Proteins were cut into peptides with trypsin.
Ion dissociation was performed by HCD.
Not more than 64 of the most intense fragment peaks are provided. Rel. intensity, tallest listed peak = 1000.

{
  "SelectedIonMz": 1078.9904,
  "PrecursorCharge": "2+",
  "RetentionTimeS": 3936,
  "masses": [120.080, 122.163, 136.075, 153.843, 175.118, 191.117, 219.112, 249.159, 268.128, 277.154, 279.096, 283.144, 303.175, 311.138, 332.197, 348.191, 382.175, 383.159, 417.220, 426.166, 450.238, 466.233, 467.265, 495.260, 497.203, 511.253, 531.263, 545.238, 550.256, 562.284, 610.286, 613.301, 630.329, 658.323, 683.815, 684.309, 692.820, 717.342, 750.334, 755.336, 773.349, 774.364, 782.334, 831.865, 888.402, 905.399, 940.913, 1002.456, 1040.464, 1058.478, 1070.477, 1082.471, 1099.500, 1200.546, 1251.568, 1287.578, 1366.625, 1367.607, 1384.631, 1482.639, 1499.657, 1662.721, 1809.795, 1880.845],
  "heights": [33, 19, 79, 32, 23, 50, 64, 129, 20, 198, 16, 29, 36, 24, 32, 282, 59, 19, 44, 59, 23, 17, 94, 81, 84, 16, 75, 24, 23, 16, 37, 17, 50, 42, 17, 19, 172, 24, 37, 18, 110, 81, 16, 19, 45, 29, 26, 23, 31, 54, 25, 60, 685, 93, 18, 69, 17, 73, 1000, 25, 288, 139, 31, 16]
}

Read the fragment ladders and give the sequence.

The precursor at m/z 1078.9904 with charge 2+ has a neutral mass of 2155.966 Da.

Series: y; read from: C-terminus; start: water plus a proton (19.018):
y1 175.118: +156.100 = R
y2 303.175: +128.057 = Q
y3 417.220: +114.045 = N
y4 531.263: +114.043 = N
y5 717.342: +186.079 = W
y6 774.364: +57.022 = G
y7 888.402: +114.038 = N
y8 1002.456: +114.054 = N
y9 1099.500: +97.044 = P
y10 1200.546: +101.046 = T
y11 1287.578: +87.032 = S
y12 1384.631: +97.053 = P
y13 1499.657: +115.026 = D
y14 1662.721: +163.064 = Y
y15 1809.795: +147.074 = F
The gap from the last y ion to the whole peptide (MH+) is 347.18, which corresponds to a gap (residues unknown)

b-ion series, N-terminus onward, starting at 1.007 (a proton):
b2 277.154: +276.147 = a gap (could be L/I + Y, in either order)
b3 348.191: +71.037 = A
b4 495.260: +147.069 = F
b5 658.323: +163.063 = Y
b6 773.349: +115.026 = D
b? 1058.478: +285.129 = a gap (could be E + R, or V + W, in either order)

Together the steps give (276.147 Da)AFYDPSTPNNGWNNQR, with each open stretch written as its mass.

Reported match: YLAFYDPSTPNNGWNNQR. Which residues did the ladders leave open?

YL weighs 276.147, for the gap of 276.147.
Its calculated mass is 2155.971 Da, and the precursor gives 2155.966.

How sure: 99%
What each peak is: y1 at 175.118; y2 at 303.175; y3 at 417.220; y4 at 531.263; y5 at 717.342; y6 at 774.364; y7 at 888.402; y8 at 1002.456; y9 at 1099.500; y9++ at 550.256; y10 at 1200.546; y11 at 1287.578; y12 at 1384.631; y12++ at 692.820; y13 at 1499.657; y13++ at 750.334; y14 at 1662.721; y14++ at 831.865; y15 at 1809.795; y15++ at 905.399; y16++ at 940.913; b2 at 277.154; b3 at 348.191; b4 at 495.260; b5 at 658.323; b6 at 773.349; b9 at 1058.478; y9-NH3 at 1082.471; y12-H2O at 1366.625; y12-NH3 at 1367.607; y12-H2O++ at 683.815; y12-NH3++ at 684.309; y13-NH3 at 1482.639; b6-H2O at 755.336; b9-H2O at 1040.464; b11-H2O at 1251.568; a2 at 249.159; a4 at 467.265; a5 at 630.329; prec-NH3++ at 1070.477; internal AF-CO at 191.117; internal AF at 219.112; internal YD at 279.096; internal FY-CO at 283.144; internal FY at 311.138; internal LAF at 332.197; internal AFY at 382.175; internal FYD at 426.166; internal AFYD at 497.203; Imm-F at 120.080; Imm-Y at 136.075